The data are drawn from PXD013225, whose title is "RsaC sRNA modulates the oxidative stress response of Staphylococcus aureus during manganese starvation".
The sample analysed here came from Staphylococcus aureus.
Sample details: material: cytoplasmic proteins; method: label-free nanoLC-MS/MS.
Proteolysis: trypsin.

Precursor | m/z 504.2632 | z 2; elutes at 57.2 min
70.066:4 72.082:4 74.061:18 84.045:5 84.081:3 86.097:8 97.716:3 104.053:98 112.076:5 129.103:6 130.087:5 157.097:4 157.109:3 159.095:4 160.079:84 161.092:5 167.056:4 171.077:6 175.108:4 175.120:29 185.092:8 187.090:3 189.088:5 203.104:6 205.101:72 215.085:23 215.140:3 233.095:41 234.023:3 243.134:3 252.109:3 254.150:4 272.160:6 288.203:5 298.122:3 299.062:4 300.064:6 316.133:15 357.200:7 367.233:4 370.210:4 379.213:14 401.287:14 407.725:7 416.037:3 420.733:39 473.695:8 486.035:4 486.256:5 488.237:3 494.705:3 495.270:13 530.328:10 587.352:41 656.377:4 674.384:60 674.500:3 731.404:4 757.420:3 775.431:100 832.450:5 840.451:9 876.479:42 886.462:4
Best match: MTTSGEIIR [99%]
Mods: none
Calculated monoisotopic mass: 1006.5117 Da
Matched intensity: 70%
Bond coverage: 8 of 8
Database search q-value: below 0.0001
Order taken from the database: none
Explained peaks: imm(T) = 74.061, imm(E-H2O) = 84.045, imm(L/I) = 86.097, imm(M) = 104.053, y1-H2O = 157.109, internal TS-CO = 161.092, internal TS-H2O = 171.077, internal TT-CO = 175.108, y1 = 175.120, internal TT-H2O = 185.092, internal TS = 189.088, internal TT = 203.104, a2 = 205.101, b2-H2O = 215.085, internal EI-CO = 215.140, b2 = 233.095, internal EI = 243.134, y2 = 288.203, b3-H2O = 316.133, y7-H2O 2+ = 379.213, y3 = 401.287, y4 = 530.328, y5 = 587.352, y6-H2O = 656.377, y6 = 674.384, y7-H2O = 757.420, y7 = 775.431, y8 = 876.479